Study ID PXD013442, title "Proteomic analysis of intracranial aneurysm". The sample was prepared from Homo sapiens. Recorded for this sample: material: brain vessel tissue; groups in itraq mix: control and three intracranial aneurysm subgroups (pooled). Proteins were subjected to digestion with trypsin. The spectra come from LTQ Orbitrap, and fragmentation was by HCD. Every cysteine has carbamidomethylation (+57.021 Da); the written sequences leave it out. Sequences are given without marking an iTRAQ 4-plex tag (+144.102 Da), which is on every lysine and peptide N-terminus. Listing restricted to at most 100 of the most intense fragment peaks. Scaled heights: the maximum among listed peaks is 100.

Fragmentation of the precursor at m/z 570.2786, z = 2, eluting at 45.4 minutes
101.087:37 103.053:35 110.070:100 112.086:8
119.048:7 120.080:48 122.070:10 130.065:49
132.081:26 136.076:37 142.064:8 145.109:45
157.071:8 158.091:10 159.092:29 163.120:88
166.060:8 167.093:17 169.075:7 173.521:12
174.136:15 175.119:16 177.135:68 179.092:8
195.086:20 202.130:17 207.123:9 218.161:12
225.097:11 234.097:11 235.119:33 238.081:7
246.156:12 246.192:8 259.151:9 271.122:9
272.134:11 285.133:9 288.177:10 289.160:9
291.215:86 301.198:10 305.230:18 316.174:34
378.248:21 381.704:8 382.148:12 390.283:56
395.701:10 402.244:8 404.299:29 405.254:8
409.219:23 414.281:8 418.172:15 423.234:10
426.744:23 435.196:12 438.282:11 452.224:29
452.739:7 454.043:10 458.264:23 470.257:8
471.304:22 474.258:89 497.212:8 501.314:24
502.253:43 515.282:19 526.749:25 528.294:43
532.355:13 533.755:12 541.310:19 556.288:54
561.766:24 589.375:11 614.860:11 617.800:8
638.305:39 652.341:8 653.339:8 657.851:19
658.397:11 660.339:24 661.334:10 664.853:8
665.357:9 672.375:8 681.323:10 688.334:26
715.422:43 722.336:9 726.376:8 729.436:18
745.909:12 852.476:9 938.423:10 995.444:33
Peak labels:
- 175.119: y1+ +R
- 289.160: y2+ +N
- 452.224: y3+ +Y
- 638.305: y4+ +W
- 938.423: y7+ +GGW
- 202.130: b1+ +G
- 259.151: b2+ +G
- 316.174: b3+ +G
- 502.253: b4+ +W
- 688.334: b5+ +W
- 158.091: y1-NH3+
- 272.134: y2-NH3+
- 435.196: y3-NH3+
- 174.136: a1+
- 288.177: a3+
- 474.258: a4+
- 660.339: a5+
- 561.766: precursor-NH3++
- 112.086: imm R-NH3
- 136.076: imm Y
- 159.092: imm W
- 145.109: whole tag
Plausible peptides:
  GGGWWYNR (99%)
Modifications: only the fixed ones
Chemical formula: C51[13C]3H70N15[15N]O12
Calculated monoisotopic mass: 1138.5430 Da
Precursor mass error: -0.3 ppm
Share of listed intensity explained: 26%
Bond coverage: 7 of 7
Protein: Fibrinogen beta chain (FGB, P02675)
Protein positions: 429-436
Measured neutral mass: 1138.543 Da